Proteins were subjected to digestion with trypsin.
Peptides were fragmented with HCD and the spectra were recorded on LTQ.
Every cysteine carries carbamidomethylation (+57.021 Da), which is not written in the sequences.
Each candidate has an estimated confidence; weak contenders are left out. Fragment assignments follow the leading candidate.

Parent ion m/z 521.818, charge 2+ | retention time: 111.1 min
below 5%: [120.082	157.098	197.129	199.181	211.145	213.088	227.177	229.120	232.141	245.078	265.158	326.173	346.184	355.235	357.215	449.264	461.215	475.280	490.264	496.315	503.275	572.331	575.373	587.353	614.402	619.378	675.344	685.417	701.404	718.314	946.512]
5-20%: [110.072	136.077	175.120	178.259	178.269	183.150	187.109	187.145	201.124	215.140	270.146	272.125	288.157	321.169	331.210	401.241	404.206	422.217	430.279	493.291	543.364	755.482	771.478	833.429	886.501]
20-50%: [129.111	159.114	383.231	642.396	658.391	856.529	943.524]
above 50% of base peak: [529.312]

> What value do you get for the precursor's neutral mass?
Subtract 1.00728 from the m/z and multiply the result by 2: 1041.621 Da.

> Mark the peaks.
y_1 +R	175.120
y_2 +G	232.141
y_5 +PLS	529.312
y_5^2+	265.158
y_6 +I	642.396
y_7 +L	755.482
y_8 +T	856.529
b_2 +SV	187.109
b_3 +T	288.157
b_4 +L	401.241
b_3-H2O	270.146
b_4-H2O	383.231
b_5-H2O	496.315
a_2	159.114
int. IP-CO	183.150
int. TL-CO	187.145
int. TL-H2O	197.129
int. LI-CO	199.181
int. VT	201.124
int. IP	211.145
int. TL	215.140
int. LI	227.177

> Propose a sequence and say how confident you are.
SVTLIPLSGR
Estimated confidence: almost certain

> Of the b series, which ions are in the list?
b2, b3 and b4.